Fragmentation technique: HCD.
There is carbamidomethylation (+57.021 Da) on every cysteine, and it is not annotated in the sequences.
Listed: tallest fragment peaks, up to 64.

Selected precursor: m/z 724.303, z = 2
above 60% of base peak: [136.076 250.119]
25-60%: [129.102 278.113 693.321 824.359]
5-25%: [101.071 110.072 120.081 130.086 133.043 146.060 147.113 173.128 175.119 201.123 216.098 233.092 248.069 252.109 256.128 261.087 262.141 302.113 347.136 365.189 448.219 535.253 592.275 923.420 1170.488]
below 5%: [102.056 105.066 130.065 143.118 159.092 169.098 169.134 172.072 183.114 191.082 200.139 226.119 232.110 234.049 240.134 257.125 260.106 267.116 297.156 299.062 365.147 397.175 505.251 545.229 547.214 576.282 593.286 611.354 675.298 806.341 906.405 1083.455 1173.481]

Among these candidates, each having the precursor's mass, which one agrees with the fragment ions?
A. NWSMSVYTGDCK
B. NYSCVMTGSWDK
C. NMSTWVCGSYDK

Option B, NYSCVMTGSWDK. Matched b and y ions by option: 1 for A, 12 for B and 3 for C.

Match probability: 99%
Peak assignments:
  129.102 y1-H2O
  130.086 y1-NH3
  133.043 Imm-C(cam)
  136.076 Imm-Y
  147.113 y1
  159.092 Imm-W
  248.069 int(SC)
  250.119 a2
  260.106 b2-H2O
  261.087 b2-NH3
  262.141 y2
  278.113 b2
  302.113 int(WD)
  347.136 b3-H2O
  365.147 b3
  448.219 y3
  535.253 y4
  592.275 y5
  675.298 y6-H2O
  693.321 y6
  806.341 y7-H2O
  824.359 y7
  906.405 y8-NH3
  923.420 y8
  1083.455 y9
  1170.488 y10